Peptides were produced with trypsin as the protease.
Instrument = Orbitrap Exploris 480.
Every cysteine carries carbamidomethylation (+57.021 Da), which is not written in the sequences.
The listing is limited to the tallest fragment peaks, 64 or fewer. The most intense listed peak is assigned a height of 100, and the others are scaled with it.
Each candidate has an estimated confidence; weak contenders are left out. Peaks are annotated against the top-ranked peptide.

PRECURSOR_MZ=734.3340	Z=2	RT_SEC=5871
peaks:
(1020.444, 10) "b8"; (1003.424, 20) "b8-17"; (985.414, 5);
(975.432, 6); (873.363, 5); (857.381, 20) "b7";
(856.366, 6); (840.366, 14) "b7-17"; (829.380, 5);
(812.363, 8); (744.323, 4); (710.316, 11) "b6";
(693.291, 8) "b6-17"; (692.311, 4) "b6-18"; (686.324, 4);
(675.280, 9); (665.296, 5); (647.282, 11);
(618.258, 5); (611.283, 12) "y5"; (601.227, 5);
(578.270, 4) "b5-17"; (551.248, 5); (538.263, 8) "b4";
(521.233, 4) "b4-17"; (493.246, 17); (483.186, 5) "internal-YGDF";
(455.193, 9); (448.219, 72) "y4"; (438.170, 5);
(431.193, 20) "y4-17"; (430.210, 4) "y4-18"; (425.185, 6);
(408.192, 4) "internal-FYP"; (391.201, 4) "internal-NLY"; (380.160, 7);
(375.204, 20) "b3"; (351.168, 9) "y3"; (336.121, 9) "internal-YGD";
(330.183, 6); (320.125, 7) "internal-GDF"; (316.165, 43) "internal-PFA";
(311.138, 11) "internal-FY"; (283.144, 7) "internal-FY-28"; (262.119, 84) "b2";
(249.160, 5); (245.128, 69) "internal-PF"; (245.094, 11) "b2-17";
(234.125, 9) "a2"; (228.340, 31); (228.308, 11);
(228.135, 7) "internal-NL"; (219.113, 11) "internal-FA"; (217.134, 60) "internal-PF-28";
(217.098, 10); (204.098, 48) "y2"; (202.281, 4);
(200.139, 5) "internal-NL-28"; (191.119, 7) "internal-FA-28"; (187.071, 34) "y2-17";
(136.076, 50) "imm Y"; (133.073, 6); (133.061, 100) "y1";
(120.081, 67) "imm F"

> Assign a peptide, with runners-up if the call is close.
1) FNLYGDFYPFAN - 0.99

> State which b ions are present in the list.
b2, b3, b4, b6, b7 and b8.